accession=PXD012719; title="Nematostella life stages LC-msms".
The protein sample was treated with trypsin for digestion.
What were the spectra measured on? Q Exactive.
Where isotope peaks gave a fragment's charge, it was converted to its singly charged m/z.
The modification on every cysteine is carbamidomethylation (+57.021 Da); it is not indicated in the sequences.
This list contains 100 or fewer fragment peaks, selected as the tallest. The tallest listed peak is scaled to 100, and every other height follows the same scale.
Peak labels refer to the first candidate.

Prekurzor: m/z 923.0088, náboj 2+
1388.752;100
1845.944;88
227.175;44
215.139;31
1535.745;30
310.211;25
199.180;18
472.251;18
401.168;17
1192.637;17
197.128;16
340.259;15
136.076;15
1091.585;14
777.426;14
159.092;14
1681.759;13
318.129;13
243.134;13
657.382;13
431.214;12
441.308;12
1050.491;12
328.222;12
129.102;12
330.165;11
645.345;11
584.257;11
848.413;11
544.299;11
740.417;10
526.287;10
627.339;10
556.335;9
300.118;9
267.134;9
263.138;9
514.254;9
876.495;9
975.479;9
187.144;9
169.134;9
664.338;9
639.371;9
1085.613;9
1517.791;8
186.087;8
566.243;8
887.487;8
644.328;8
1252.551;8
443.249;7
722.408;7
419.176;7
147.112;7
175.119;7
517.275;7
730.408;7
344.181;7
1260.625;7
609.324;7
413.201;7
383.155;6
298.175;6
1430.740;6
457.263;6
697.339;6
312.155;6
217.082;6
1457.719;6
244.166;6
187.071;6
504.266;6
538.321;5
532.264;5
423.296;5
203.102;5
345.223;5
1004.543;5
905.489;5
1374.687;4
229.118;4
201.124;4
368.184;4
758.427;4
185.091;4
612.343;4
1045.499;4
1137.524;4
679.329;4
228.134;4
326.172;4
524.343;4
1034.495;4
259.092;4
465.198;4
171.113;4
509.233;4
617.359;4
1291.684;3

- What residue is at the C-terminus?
  Arginine [R].

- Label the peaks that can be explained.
  175.12 = y1+, 187.14 = a2+, 197.13 = b2-H2O+, 215.14 = b2+, 298.18 = int PVT, 310.21 = b3-H2O+, 326.17 = int EPV, 328.22 = b3+, 344.18 = int TIE, 345.22 = y3+, 457.26 = b4+, 517.28 = y5+, 664.34 = y6+, 777.43 = y7+, 876.50 = y8+, 1004.54 = y9+, 1091.59 = y10+, 1192.64 = y11+, 1291.68 = y12+, 1388.75 = y13+, 1517.79 = y14+

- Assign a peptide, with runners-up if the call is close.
  - ITIEPVTSQVIFGDVAR 0.99

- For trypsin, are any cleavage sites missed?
  None present.